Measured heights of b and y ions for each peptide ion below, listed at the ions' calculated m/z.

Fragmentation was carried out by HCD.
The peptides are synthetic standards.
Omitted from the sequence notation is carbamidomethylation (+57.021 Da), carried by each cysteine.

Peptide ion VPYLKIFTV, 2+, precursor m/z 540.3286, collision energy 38
pic 118.086 / 0.45 = y1 | pic 197.128 / 0.44 = b2 | pic 219.134 / 1.00 = y2 | pic 360.192 / 0.15 = b3 | pic 366.202 / 0.12 = y3
pic 473.276 / 0.14 = b4 | pic 479.286 / 0.05 = y4 | pic 481.789 / 0.12 = b8²⁺ | pic 490.794 / 0.41 = y8²⁺ | pic 601.371 / 0.13 = b5
pic 607.381 / 0.58 = y5 | pic 714.455 / 0.12 = b6 | pic 720.465 / 0.70 = y6 | pic 861.523 / 0.05 = b7 | pic 883.529 / 0.49 = y7
pic 980.582 / 0.09 = y8

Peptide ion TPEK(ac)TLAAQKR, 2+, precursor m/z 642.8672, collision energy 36
pic 175.119 / 0.31 = y1 | pic 199.108 / 0.24 = b2 | pic 300.155 / 0.10 = b5²⁺ | pic 303.214 / 0.11 = y2 | pic 328.150 / 0.13 = b3
pic 431.272 / 0.09 = y3 | pic 479.296 / 0.05 = y8²⁺ | pic 498.256 / 0.18 = b4 | pic 502.310 / 0.26 = y4 | pic 543.817 / 0.09 = y9²⁺
pic 573.347 / 0.45 = y5 | pic 592.343 / 0.58 = y10²⁺ | pic 686.431 / 0.52 = y6 | pic 787.478 / 1.00 = y7 | pic 957.584 / 0.54 = y8
pic 1086.627 / 0.39 = y9 | pic 1183.679 / 0.03 = y10

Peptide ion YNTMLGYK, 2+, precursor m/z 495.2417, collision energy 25
pic 147.113 / 0.26 = y1 | pic 278.114 / 0.41 = b2 | pic 310.176 / 0.05 = y2 | pic 356.689 / 0.02 = y6²⁺ | pic 367.198 / 0.20 = y3
pic 379.161 / 0.05 = b3 | pic 480.282 / 0.26 = y4 | pic 611.322 / 0.22 = y5 | pic 712.370 / 1.00 = y6 | pic 826.413 / 0.58 = y7

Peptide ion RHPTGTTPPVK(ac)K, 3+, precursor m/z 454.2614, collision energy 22
pic 147.113 / 0.03 = y1 | pic 246.638 / 0.09 = b4²⁺ | pic 257.173 / 0.02 = y4²⁺ | pic 275.148 / 0.04 = b5²⁺ | pic 294.167 / 0.14 = b2
pic 305.700 / 0.97 = y5²⁺ | pic 317.218 / 0.02 = y2 | pic 325.672 / 0.19 = b6²⁺ | pic 356.224 / 0.12 = y6²⁺ | pic 376.196 / 0.42 = b7²⁺
pic 492.268 / 0.02 = b4 | pic 513.340 / 0.30 = y4 | pic 522.783 / 0.01 = b10²⁺ | pic 534.308 / 0.11 = y10²⁺ | pic 549.289 / 0.05 = b5
pic 607.836 / 0.04 = b11²⁺ | pic 610.392 / 1.00 = y5 | pic 650.337 / 0.14 = b6 | pic 711.440 / 0.09 = y6 | pic 751.385 / 0.33 = b7
pic 812.488 / 0.02 = y7 | pic 869.509 / 0.07 = y8

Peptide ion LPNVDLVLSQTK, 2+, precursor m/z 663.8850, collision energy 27
pic 147.113 / 0.03 = y1 | pic 211.144 / 0.09 = b2 | pic 248.160 / 0.06 = y2 | pic 325.187 / 0.08 = b3 | pic 376.219 / 0.03 = y3
pic 424.255 / 0.10 = b4 | pic 463.251 / 0.14 = y4 | pic 539.282 / 0.09 = b5 | pic 576.335 / 0.17 = y5 | pic 607.343 / 1.00 = y11²⁺
pic 652.366 / 0.04 = b6 | pic 675.404 / 0.14 = y6 | pic 751.435 / 0.06 = b7 | pic 788.488 / 0.11 = y7 | pic 864.519 / 0.02 = b8
pic 903.515 / 0.29 = y8 | pic 1002.583 / 0.11 = y9 | pic 1116.626 / 0.18 = y10 | pic 1213.679 / 0.04 = y11

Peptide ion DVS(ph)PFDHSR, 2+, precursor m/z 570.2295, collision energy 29
pic 175.119 / 0.10 = y1 | pic 215.103 / 0.12 = b2 | pic 262.151 / 0.11 = y2 | pic 379.683 / 0.78 = y6²⁺ | pic 382.101 / 0.17 = b3
pic 399.210 / 0.31 = y3 | pic 463.182 / 0.15 = y7²⁺ | pic 512.716 / 0.22 = y8²⁺ | pic 514.237 / 0.35 = y4 | pic 661.305 / 0.28 = y5
pic 758.358 / 1.00 = y6 | pic 925.356 / 0.08 = y7

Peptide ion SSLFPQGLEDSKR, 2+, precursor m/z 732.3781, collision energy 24
pic 175.071 / 0.01 = b2 | pic 175.119 / 0.02 = y1 | pic 288.155 / 0.29 = b3 | pic 390.246 / 0.02 = y3 | pic 435.224 / 0.15 = b4
pic 505.273 / 0.02 = y4 | pic 515.270 / 0.75 = y9²⁺ | pic 588.804 / 0.33 = y10²⁺ | pic 634.315 / 0.04 = y5 | pic 645.346 / 0.08 = y11²⁺
pic 660.335 / 0.02 = b6 | pic 688.862 / 0.02 = y12²⁺ | pic 717.357 / 0.01 = b7 | pic 747.400 / 0.02 = y6 | pic 804.421 / 0.09 = y7
pic 932.480 / 0.04 = y8 | pic 1029.532 / 1.00 = y9 | pic 1176.601 / 0.07 = y10

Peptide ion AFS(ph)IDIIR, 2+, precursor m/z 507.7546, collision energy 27
pic 175.119 / 0.23 = y1 | pic 219.113 / 0.33 = b2 | pic 288.203 / 0.17 = y2 | pic 386.111 / 0.17 = b3 | pic 401.287 / 0.24 = y3
pic 472.236 / 0.18 = y7²⁺ | pic 516.314 / 1.00 = y4 | pic 629.398 / 0.36 = y5 | pic 796.396 / 0.69 = y6